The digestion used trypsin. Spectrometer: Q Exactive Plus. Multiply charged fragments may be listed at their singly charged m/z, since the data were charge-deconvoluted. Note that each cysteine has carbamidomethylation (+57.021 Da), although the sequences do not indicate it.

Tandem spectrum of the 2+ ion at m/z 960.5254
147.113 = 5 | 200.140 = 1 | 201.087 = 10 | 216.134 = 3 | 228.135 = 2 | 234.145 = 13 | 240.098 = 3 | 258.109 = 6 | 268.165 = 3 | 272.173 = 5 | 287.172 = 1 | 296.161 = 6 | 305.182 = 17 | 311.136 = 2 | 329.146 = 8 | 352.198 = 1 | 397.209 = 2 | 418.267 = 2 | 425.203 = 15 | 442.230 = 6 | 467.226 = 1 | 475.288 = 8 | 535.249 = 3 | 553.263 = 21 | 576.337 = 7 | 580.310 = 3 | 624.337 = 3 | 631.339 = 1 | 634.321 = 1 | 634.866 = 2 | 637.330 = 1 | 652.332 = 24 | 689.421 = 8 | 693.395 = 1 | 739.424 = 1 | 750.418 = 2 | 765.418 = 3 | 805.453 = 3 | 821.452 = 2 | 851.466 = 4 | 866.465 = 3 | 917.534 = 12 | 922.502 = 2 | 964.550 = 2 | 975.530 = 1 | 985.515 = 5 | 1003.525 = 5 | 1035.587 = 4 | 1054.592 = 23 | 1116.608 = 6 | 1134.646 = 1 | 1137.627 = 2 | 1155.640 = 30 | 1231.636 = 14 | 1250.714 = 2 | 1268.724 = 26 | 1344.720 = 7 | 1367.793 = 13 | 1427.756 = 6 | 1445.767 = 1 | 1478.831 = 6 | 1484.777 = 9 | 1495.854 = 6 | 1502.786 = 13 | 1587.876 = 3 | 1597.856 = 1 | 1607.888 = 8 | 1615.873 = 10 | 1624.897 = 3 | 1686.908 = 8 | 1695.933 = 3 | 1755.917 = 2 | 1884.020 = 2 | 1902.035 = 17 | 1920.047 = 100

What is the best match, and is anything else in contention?
(pyro)-QLAEQVLTHLDLTGIASK, 0.99

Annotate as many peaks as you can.
147.113 is y1, 200.140 is int. QV-CO, 201.087 is int. AE, 216.134 is y2-H2O, 228.135 is int. QV, 234.145 is y2, 240.098 is int. EQ-H2O, 258.109 is int. EQ, 268.165 is a3, 287.172 is y3-H2O, 296.161 is b3, 305.182 is y3, 311.136 is int. AEQ-H2O, 329.146 is int. AEQ, 352.198 is int. LTH, 397.209 is a4, 418.267 is y4, 425.203 is b4, 442.230 is int. LAEQ, 467.226 is int. THLD, 475.288 is y5, 535.249 is b5-H2O, 553.263 is b5, 576.337 is y6, 624.337 is a6, 634.321 is b6-H2O, 634.866 is y12++, 652.332 is b6, 689.421 is y7, 739.424 is y14-H2O++, 765.418 is b7, 866.465 is b8, 917.534 is y9, 975.530 is a9, 985.515 is b9-H2O, 1003.525 is b9, 1054.592 is y10, 1116.608 is b10, 1137.627 is y11-H2O, 1155.640 is y11, 1231.636 is b11, 1250.714 is y12-H2O, 1268.724 is y12, 1344.720 is b12, 1367.793 is y13, 1427.756 is b13-H2O, 1445.767 is b13, 1478.831 is y14-NH3, 1484.777 is b14-H2O, 1495.854 is y14, 1502.786 is b14, 1587.876 is a15, 1597.856 is b15-H2O, 1615.873 is b15, 1624.897 is y15, 1686.908 is b16, 1695.933 is y16, 1755.917 is b17-H2O, 1920.047 is precursor